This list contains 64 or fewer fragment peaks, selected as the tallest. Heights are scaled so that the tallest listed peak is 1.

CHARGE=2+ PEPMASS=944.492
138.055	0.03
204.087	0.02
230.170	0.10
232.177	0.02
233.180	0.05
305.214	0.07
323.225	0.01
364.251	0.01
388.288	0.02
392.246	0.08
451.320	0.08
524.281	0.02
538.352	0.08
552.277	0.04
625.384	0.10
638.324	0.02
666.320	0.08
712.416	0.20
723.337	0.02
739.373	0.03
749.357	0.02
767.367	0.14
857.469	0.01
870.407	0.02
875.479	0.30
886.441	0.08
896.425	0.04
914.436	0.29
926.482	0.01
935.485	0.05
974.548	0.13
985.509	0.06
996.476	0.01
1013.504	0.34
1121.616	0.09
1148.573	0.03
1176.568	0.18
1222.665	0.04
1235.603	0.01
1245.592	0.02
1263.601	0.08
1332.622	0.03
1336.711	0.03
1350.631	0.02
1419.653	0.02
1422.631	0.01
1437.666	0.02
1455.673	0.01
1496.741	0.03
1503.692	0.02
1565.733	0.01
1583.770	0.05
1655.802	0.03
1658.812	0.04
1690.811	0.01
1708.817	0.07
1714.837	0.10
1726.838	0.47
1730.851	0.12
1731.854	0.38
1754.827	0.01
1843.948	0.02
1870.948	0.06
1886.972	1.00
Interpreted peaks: 305.214 cleaved tag, 364.251 a1, 392.246 b1, 451.320 y1, 524.281 a2, 538.352 y2, 552.277 b2, 625.384 y3, 638.324 a3, 666.320 b3, 712.416 y4, 739.373 a4, 749.357 b4-H2O, 767.367 b4, 857.469 y5-H2O, 875.479 y5, 886.441 a5, 896.425 b5-H2O, 914.436 b5, 935.485 parent-H2O++, 974.548 y6, 985.509 a6, 996.476 b6-NH3, 1013.504 b6, 1121.616 y7, 1148.573 a7, 1176.568 b7, 1222.665 y8, 1235.603 a8, 1245.592 b8-H2O, 1263.601 b8, 1332.622 b9-H2O, 1336.711 y9, 1350.631 b9, 1419.653 b10-H2O, 1437.666 b10, 1496.741 y10
ID: [+304.2071]-SC[+57.0215]NTFVYSSSK[+304.2071] (high, 99%)
Modifications: a TMTpro tag on the N-terminus, carbamidomethylation on C2 and a TMTpro tag on K11 | Chemical formula: C70[13C]14H132N16[15N]4O26S | Share of listed intensity explained: 52% | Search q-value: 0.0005 | Protein: Serine/threonine-protein phosphatase 2A 55 kDa regulatory subunit B alpha isoform (Ppp2r2a, P36876) | Termini: one end was not made by the enzyme | Order taken from the database: none

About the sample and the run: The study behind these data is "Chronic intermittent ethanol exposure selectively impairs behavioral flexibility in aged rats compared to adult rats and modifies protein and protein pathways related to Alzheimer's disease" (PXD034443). The sample under study is from Rattus norvegicus. Conditions of this sample: material: hippocampus; time: young adult (8 weeks old at start); tmt mix: ethanol gavage and water gavage rats; fraction: 9. Protease used: trypsin. Instrument: Q Exactive HF.